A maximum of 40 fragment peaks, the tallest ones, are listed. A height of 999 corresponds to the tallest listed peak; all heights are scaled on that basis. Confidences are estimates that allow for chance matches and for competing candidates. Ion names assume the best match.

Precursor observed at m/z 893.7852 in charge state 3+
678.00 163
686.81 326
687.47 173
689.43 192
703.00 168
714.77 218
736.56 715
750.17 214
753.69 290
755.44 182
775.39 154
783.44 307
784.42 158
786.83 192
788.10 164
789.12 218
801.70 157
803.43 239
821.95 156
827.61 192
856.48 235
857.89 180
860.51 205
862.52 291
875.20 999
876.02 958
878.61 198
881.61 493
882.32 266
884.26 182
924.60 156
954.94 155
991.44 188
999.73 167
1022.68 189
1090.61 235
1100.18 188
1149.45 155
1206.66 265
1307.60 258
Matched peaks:
  924.60 y8
  686.81 y12^2
  788.10 y14^2 +SD
  1206.66 y21^2
  875.20 y23^3 +PL
  1307.60 b12
  703.00 b13^2 +P
  878.61 b16^2 +LHT
  1090.61 b20-H2O^2
Putative peptide: GPLDNWATHLSDPLHTTIIDTFSK, probability 90%
Modified residues: none; Theoretical neutral mass: 2678.3340 Da; Share of listed intensity explained: 26%; Observed mass: 2678.334 Da

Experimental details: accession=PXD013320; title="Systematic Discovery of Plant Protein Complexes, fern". Species sampled: Ceratopteris richardii. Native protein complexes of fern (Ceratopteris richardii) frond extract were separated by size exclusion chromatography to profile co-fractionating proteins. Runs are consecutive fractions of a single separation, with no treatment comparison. Sample details: run type: fraction series; material: frond extract; extract: native extract, size exclusion chromatography. Peptides were produced with trypsin as the protease. The peptides were measured on Orbitrap Fusion. Fragment masses are of low resolution, good to about 0.5 m/z.